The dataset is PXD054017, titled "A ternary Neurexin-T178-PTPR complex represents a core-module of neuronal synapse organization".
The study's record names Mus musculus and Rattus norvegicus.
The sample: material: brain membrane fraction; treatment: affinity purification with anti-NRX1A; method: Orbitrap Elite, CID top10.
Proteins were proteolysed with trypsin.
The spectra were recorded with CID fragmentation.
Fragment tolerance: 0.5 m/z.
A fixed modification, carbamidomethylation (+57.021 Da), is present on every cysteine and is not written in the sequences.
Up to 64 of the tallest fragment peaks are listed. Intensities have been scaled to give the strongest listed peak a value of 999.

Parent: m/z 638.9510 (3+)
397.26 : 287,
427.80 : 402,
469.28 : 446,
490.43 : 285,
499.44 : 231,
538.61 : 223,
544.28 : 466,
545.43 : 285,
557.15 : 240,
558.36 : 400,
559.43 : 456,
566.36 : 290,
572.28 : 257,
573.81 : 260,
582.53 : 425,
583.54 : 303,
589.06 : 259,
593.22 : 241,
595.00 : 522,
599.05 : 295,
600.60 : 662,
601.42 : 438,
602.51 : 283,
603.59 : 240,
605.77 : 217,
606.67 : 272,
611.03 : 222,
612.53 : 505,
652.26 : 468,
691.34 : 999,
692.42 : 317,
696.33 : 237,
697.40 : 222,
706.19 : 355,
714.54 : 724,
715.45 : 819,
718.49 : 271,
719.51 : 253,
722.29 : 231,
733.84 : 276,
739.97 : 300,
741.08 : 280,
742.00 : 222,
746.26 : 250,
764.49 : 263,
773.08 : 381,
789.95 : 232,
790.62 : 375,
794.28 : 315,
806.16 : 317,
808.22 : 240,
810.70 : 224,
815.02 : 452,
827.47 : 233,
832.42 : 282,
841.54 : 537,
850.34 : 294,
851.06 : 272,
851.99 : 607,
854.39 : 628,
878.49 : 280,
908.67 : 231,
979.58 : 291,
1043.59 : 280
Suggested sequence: NTATVLDSDGSYFM(+15.99)YSK
Conf.: confident, 99%
Next best: n/a
Chemical formula: C83H123N19O31S
Monoisotopic mass: 1913.8353 Da
Error: -2.2 ppm
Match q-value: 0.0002
Neutral mass: 1913.831 Da
Stretches of unproven order: N1-T2, V5-S11, S16-K17
Explained peaks: 397.26 y3, 469.28 b5-H2O, 544.28 y4, 691.34 y5, 692.42 y5 iso1, 764.49 y13++, 815.02 y14++, 832.42 b15-H2O++, 841.54 b15++, 850.34 y15++, 854.39 y6